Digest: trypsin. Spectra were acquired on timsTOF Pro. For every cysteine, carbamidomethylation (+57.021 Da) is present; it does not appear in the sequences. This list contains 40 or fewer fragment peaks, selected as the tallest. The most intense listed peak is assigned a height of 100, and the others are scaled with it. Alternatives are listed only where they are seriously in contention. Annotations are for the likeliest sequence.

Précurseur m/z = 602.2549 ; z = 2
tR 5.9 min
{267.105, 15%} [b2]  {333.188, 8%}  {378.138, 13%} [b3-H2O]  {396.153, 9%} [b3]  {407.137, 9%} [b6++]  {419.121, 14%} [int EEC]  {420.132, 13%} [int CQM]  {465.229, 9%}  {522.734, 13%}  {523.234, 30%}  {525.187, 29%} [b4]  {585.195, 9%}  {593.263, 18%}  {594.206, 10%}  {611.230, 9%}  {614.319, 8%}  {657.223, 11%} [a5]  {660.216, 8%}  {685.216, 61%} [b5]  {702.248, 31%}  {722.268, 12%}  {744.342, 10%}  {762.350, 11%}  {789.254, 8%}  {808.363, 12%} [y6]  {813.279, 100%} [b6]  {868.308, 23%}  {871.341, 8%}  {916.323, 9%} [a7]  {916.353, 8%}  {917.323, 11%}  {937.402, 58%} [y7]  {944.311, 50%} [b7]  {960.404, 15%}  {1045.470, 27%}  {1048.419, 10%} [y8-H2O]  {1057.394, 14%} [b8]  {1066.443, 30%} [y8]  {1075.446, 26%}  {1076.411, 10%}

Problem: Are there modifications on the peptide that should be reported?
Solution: No, none to report.

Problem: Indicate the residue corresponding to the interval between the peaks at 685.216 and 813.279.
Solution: The difference is 128.063, which corresponds to glutamine (Q), residue mass 128.059.

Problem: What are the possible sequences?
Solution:
1. HEEECQMLK	almost certain

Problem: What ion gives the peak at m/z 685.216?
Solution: The peak at m/z 685.216 comes from b5, that is, the first 5 residues (HEEEC), charge 1+.